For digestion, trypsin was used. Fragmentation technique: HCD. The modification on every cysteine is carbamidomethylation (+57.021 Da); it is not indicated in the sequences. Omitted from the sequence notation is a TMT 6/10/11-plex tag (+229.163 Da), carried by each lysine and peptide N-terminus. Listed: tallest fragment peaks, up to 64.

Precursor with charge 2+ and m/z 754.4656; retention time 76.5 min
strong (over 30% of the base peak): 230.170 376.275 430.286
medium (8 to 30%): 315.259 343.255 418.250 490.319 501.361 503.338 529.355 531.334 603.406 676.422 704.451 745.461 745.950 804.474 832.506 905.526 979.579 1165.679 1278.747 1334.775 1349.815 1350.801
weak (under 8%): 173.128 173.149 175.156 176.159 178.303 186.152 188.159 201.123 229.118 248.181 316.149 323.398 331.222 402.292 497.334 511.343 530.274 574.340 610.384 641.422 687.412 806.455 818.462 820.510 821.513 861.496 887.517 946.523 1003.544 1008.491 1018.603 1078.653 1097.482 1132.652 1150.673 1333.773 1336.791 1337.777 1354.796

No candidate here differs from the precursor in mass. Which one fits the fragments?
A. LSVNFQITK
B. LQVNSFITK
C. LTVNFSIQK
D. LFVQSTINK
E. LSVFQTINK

Option E, LSVFQTINK. For the b and y ions, the match counts are 8 for A, 4 for B, 6 for C, 10 for D and 16 for E.

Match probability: 0.99
Assignments: 230.170 cleaved tag, 315.259 a1, 343.255 b1, 376.275 y1, 402.292 a2, 430.286 b2, 490.319 y2, 501.361 a3, 511.343 b3-H2O, 529.355 b3, 574.340 y8-H2O++, 603.406 y3, 676.422 b4, 704.451 y4, 745.461 precursor-H2O++, 745.950 precursor-NH3++, 804.474 b5, 832.506 y5, 887.517 b6-H2O, 905.526 b6, 979.579 y6, 1018.603 b7, 1078.653 y7, 1132.652 b8, 1165.679 y8